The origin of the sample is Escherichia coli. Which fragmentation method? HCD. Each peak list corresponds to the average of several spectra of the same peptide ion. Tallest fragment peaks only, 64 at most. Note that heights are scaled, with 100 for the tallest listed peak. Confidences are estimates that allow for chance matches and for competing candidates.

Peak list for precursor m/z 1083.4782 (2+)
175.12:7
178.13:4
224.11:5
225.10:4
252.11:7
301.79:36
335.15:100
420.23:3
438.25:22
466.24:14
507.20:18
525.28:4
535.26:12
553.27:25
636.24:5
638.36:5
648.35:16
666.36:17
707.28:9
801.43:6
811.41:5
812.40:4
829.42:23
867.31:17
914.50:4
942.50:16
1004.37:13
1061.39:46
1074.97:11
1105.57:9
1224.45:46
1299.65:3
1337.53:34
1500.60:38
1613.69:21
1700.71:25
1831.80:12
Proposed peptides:
#1 LTNHSLYLYGHC(+57.02)AEGDC(+57.02)R: 0.99
Mods: carbamidomethylation on C12 and carbamidomethylation on C17
Chemical formula: C91H136N28O30S2
Calculated monoisotopic mass: 2164.9419 Da
Share of listed intensity explained: 93%
Protein: Ferric uptake regulation protein (fur, P0A9A9)
Location: 122-139
Organism: Escherichia coli
Assignments:
- y(1), 175.12
- int NH-CO, 224.11
- int HS, 225.10
- int NH, 252.11
- y(2), 335.15
- a(4), 438.25
- b(4), 466.24
- y(4), 507.20
- a(5), 525.28
- b(5)-H2O, 535.26
- b(5), 553.27
- y(5), 636.24
- a(6), 638.36
- b(6)-H2O, 648.35
- b(6), 666.36
- y(6), 707.28
- a(7), 801.43
- b(7)-H2O, 811.41
- b(7)-NH3, 812.40
- b(7), 829.42
- y(7), 867.31
- a(8), 914.50
- b(8), 942.50
- y(8), 1004.37
- y(9), 1061.39
- parent-NH3²⁺, 1074.97
- b(9), 1105.57
- y(10), 1224.45
- b(11), 1299.65
- y(11), 1337.53
- y(12), 1500.60
- y(13), 1613.69
- y(14), 1700.71
- b(16), 1831.80